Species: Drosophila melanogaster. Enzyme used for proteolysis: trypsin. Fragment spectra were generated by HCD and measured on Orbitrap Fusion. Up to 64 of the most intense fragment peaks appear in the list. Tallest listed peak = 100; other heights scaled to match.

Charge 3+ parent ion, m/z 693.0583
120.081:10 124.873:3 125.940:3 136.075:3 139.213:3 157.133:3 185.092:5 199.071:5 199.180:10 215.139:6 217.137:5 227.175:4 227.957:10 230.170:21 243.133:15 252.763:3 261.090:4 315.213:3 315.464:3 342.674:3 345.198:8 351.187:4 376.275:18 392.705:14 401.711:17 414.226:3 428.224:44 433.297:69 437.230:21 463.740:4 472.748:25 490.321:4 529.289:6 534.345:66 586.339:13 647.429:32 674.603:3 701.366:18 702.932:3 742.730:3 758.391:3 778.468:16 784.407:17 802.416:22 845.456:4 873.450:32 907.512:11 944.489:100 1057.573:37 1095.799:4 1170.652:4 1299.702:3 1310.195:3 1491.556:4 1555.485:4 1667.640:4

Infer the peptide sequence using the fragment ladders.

From precursor m/z 693.0583 and charge 3+, the neutral mass comes to 2076.153 Da.

The y series goes from the C-terminus, and its starting value is water plus a proton (19.018):
y1 376.275: +357.257 = K(+229.16)
y2 433.297: +57.022 = G
y3 534.345: +101.048 = T
y4 647.429: +113.084 = L/I
y5 778.468: +131.039 = M
y6 907.512: +129.044 = E
The whole peptide (MH+) lies 1169.65 above the last y ion, matching an unresolved gap

b-ion series, N-terminus onward, starting at 1.007 (a proton):
b1 345.198: +344.191 = a mass that would fit D, after taking off the terminal +229.16
b3 586.339: +241.141 = possibly L/I + Q
b4 701.366: +115.027 = D
b5 802.416: +101.050 = T
b6 873.450: +71.034 = A
b7 944.489: +71.039 = A
b8 1057.573: +113.084 = L/I
b9 1170.652: +113.079 = L/I
b10 1299.702: +129.050 = E

Sequence with mass gaps: <gap 344.191><gap 241.141>DTAALLEMLTGK[+229.1629]. Each L may be isoleucine.

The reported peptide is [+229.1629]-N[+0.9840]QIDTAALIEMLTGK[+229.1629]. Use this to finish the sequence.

Gap 344.191 -> [+229.1629]-N[+0.9840] (344.190)
Gap 241.141 -> QI (241.143)
Whole peptide: calculated 2076.154 Da, measured 2076.153.

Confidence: 98%
Ion assignments: [(376.275, "y1"), (433.297, "y2"), (534.345, "y3"), (647.429, "y4"), (778.468, "y5"), (907.512, "y6"), (345.198, "b1"), (586.339, "b3"), (701.366, "b4"), (802.416, "b5"), (873.450, "b6"), (944.489, "b7"), (1057.573, "b8"), (1170.652, "b9"), (1299.702, "b10"), (315.213, "y4-H2O++"), (784.407, "b5-H2O"), (845.456, "a6"), (199.180, "int. LI-CO"), (215.139, "int. LT"), (227.175, "int. LI"), (243.133, "int. IE"), (261.090, "int. EM"), (230.170, "tag ion")]